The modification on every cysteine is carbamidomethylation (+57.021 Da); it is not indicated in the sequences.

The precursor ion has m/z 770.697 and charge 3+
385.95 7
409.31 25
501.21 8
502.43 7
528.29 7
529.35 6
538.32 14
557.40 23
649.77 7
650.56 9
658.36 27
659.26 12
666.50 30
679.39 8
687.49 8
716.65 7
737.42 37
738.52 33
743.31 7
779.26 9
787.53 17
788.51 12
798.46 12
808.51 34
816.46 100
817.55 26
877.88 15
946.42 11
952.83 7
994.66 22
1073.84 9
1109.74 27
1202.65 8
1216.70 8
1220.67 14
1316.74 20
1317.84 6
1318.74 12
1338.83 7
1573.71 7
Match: (+27.99)-RATTVTGTPCQDWAAQEPHR, likely, 80%
Observed mass: 2309.069 Da
Fragment matches:
- y3+, 409.31
- b10-H2O++, 528.29
- y4+, 538.32
- b5+, 557.40
- b12-H2O++, 649.77
- b6+, 658.36
- b6+ iso1, 659.26
- y5+, 666.50
- a7+, 687.49
- y6+, 737.42
- b14++, 787.53
- y13++ or b8-H2O+, 798.46
- y7+, 808.51
- b8+, 816.46
- b8+ iso1, 817.55
- y15++ or b16-H2O++, 877.88
- y8+, 994.66
- b10+, 1073.84
- y9+, 1109.74
- y10-NH3+, 1220.67
- b12+, 1316.74
- b12+ iso1, 1317.84
- b14+, 1573.71

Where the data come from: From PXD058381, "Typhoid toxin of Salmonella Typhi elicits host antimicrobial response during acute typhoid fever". Sample organism: Homo sapiens. Recorded for this sample: material: blood plasma, immunodepleted of 14 abundant proteins. Proteins were digested with trypsin. MS2 spectra: CID, acquired on LTQ Orbitrap Elite. Fragment m/z values are accurate only to about 0.5.